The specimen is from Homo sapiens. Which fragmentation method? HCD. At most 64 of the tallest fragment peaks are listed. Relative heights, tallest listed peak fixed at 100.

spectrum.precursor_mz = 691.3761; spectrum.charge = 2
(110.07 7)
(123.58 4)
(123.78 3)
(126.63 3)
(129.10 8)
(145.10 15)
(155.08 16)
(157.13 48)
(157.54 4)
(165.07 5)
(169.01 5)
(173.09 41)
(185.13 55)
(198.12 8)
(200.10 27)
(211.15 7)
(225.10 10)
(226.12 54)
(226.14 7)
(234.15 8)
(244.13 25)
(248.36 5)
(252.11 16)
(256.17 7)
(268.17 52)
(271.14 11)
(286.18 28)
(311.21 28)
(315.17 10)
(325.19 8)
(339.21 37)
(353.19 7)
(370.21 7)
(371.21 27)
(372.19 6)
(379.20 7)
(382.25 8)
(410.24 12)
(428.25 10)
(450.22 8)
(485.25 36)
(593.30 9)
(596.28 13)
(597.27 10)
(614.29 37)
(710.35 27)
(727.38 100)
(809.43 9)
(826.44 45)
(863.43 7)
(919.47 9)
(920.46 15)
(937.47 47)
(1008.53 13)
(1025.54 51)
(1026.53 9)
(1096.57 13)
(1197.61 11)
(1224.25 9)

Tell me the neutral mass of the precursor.
Taking the proton mass 1.00728 off the m/z and then multiplying by 2 gives 1380.738 Da.

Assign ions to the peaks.
234.15 y2
371.21 y3
485.25 y4
614.29 y5
727.38 y6
826.44 y7
1025.54 y9
185.13 b2
286.18 b3
428.25 b5
129.10 y1-H2O
353.19 y3-H2O
596.28 y5-H2O
710.35 y6-NH3
809.43 y7-NH3
937.47 y8-NH3
1008.53 y9-NH3
268.17 b3-H2O
339.21 b4-H2O
410.24 b5-H2O
157.13 a2
145.10 internal-AT-CO
155.08 internal-AT-H2O
173.09 internal-AT
200.10 internal-AQ
225.10 internal-HS
226.12 internal-ATA-H2O
244.13 internal-ATA
252.11 internal-NH
271.14 internal-AAQ
315.17 internal-ATAA
370.21 internal-AAQV
372.19 internal-TAAQ
110.07 imm. H

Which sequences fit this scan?
LATAAQVLENHSK (confidence 0.99)

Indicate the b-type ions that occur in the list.
b2, b3 and b5.